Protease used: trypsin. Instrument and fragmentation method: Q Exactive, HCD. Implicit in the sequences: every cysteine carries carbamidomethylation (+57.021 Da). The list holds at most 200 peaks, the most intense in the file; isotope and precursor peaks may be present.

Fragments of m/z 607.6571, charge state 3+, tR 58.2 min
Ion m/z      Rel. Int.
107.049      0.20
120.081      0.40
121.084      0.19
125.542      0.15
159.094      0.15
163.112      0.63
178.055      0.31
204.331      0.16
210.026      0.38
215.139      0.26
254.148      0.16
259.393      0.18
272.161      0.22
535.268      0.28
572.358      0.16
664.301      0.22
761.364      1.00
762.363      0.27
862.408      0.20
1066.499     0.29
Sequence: ASIILSGLGFTPEMQTR (90%)
Modifications: none
Formula: C80H133N21O25S
Calculated monoisotopic mass: 1819.9502 Da
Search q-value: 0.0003
Residues whose order the peaks leave open: A1-I3, I4-L8, G9-F10, M14-R17
Assignments:
| m/z | ion |
|---|---|
| 535.27 | y(4) |
| 664.30 | y(5) |
| 761.36 | y(6) |
| 862.41 | y(7) |
| 1066.50 | y(9) |
| 272.16 | b(3) |
| 254.15 | b(3)-H2O |
| 120.08 | imm. F |
| 762.36 | y(6) iso1 |